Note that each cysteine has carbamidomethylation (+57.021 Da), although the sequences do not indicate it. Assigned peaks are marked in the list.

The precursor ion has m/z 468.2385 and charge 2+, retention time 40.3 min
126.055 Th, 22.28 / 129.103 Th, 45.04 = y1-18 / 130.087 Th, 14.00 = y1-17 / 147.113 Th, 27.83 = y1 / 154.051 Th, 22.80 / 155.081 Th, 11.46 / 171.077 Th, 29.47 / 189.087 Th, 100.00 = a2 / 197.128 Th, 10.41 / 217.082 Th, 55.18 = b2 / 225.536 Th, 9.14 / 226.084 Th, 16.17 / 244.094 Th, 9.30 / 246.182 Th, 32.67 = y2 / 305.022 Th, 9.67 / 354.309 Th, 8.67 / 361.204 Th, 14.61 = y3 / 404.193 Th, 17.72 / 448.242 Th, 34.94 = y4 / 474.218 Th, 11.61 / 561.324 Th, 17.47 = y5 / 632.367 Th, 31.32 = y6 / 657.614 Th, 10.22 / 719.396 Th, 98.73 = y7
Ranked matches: {"SESAISDVK": 0.99}
Calculated monoisotopic mass: 934.4607 Da
Share of listed intensity explained: 71%
Cleavages seen: 7 of 8
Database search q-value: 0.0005
Protein match: Mitochondrial inner membrane magnesium transporter MFM1 (MFM1, Q02783)
Neutral mass: 934.462 Da
Order not fixed by the main ion series: S1-E2

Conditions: The material is from Saccharomyces cerevisiae. The study asks how assembly of respiratory complex IV and ATP synthase (complex V) is coordinated in yeast mitochondria, identifying the protein Mra1 as a brake on complex IV assembly. Mitochondria from wild-type and knockout yeast were analysed by complexome profiling (blue-native gel slices) and by differential label-free proteomics of triplicate mitochondrial preparations. Recorded for this sample: material: mitochondria. Digestion protease: trypsin. Note that the instrument was Orbitrap Exploris 480.